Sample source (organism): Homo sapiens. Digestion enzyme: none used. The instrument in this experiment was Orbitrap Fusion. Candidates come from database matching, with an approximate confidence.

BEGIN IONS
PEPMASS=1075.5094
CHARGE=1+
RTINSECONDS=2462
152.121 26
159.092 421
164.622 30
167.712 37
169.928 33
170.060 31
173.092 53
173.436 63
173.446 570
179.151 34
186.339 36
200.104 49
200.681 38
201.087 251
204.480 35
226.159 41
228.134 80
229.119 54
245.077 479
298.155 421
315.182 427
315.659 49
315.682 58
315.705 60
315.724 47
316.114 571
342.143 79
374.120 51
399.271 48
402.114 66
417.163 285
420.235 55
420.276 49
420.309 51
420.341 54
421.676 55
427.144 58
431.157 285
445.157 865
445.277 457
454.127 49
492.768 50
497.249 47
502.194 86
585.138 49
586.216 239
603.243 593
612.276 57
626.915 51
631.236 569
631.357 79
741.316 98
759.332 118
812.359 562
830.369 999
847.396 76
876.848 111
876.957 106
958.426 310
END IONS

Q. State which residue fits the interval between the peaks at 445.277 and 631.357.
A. A residue mass of 186.079, that of tryptophan (W), matches the observed gap of 186.080.

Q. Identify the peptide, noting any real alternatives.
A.
1. AEDEWKAQV - 0.99

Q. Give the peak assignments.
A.
  445.277 y4
  631.357 y5
  201.087 b2
  316.114 b3
  445.157 b4
  631.236 b5
  759.332 b6
  830.369 b7
  958.426 b8
  228.134 y2-H2O
  427.144 b4-H2O
  741.316 b6-H2O
  812.359 b7-H2O
  173.092 a2
  417.163 a4
  603.243 a5
  200.104 int AQ
  245.077 int ED
  315.182 int WK
  374.120 int EDE
  431.157 int DEW
  159.092 imm(W)

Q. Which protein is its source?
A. Nuclear mitotic apparatus protein 1 (NUMA1, Q14980), residues 1205 to 1213.

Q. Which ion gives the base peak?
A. What appears at m/z 830.369 is b7, namely the first 7 residues (AEDEWKA), charge 1+.

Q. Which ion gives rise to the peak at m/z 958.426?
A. The peak at m/z 958.426 comes from b8, that is, the first 8 residues (AEDEWKAQ), charge 1+.

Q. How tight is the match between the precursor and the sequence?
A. Expected m/z 1075.5055; deviation +3.7 ppm.